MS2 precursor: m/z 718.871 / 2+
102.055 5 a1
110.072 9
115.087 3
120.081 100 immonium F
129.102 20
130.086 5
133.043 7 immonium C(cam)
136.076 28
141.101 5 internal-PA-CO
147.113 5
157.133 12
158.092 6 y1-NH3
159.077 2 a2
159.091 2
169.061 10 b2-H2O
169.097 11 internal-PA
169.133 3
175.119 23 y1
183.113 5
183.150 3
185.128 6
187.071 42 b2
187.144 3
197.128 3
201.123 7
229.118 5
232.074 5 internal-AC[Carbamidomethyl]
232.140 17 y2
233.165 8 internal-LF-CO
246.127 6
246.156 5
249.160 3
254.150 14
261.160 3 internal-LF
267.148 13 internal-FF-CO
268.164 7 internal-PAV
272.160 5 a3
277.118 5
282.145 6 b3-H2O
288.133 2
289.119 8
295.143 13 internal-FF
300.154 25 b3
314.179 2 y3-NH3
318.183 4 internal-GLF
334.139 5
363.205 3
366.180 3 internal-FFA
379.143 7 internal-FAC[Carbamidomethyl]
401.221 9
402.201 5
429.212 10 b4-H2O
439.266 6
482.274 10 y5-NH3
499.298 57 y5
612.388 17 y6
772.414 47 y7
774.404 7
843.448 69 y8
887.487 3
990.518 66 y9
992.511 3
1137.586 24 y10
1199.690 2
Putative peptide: EGLFFAC[Carbamidomethyl]LPAVGR
ID confidence: 0.99
Modified residues: carbamidomethylation on C7; Theoretical neutral mass: 1435.7282 Da; Intensity explained: 75%; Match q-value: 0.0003; Measured neutral mass: 1435.727 Da

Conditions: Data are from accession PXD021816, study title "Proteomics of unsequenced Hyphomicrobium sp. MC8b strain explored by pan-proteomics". The sample under study is from Hyphomicrobium sp. MC8b. The sample: strain: MC8b; material: cells; medium: mineral minimal medium; time: exponential phase; genome: PRJEB40967. The digest was prepared with trypsin. Instrument: Q Exactive HF.